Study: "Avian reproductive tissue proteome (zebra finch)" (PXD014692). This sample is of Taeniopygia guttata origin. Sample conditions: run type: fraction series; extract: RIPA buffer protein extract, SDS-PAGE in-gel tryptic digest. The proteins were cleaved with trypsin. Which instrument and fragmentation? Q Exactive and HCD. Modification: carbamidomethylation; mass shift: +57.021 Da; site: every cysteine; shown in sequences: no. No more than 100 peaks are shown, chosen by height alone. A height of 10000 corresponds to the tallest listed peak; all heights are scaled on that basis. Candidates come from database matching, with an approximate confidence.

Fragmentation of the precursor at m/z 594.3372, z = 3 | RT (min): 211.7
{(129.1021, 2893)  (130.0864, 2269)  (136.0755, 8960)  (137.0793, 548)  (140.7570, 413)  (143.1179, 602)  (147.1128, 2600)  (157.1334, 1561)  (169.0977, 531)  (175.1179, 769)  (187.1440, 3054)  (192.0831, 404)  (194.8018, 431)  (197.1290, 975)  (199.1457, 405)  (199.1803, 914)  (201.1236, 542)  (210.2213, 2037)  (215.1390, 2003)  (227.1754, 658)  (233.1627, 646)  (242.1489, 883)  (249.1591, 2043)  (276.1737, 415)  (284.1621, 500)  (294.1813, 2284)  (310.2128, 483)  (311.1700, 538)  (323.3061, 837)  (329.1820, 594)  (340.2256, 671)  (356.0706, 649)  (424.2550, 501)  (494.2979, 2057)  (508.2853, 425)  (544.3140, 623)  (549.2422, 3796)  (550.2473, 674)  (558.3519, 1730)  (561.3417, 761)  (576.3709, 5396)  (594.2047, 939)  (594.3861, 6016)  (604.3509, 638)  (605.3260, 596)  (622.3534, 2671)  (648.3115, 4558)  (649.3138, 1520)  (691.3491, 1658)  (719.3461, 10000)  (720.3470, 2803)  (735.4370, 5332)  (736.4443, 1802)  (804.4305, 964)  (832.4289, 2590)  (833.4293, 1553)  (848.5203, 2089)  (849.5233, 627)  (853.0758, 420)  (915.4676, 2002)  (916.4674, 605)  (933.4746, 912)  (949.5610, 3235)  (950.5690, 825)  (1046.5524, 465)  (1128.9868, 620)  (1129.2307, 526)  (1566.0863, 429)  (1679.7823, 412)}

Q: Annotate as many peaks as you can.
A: 147.11 is y1 | 294.18 is y2 | 494.30 is y4 | 622.35 is y5 | 735.44 is y6 | 848.52 is y7 | 949.56 is y8 | 549.24 is b4 | 648.31 is b5 | 719.35 is b6 | 832.43 is b7 | 933.47 is b8 | 1046.55 is b9 | 129.10 is y1-18 | 130.09 is y1-17 | 604.35 is y5-18 | 605.33 is y5-17 | 558.35 is y10-18^2+ | 804.43 is y14-17^2+ | 915.47 is b8-18 | 691.35 is a6 | 187.14 is int(IT-28) | 197.13 is int(IT-18) | 199.18 is int(LL-28) | 201.12 is int(SL) | 215.14 is int(IT) | 227.18 is int(LL) | 242.15 is int(LQ) | 311.17 is int(LQS-18) | 329.18 is int(LQS) | 136.08 is Imm-Y | 137.08 is Imm-Y M+1 | 550.25 is b4 M+1 | 649.31 is b5 M+1 | 720.35 is b6 M+1 | 736.44 is y6 M+1 | 833.43 is b7 M+1 | 849.52 is y7 M+1 | 916.47 is b8-18 M+1 | 950.57 is y8 M+1

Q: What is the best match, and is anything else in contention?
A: {"RNYDVAITLLQSLFK": "very strong, 99%"}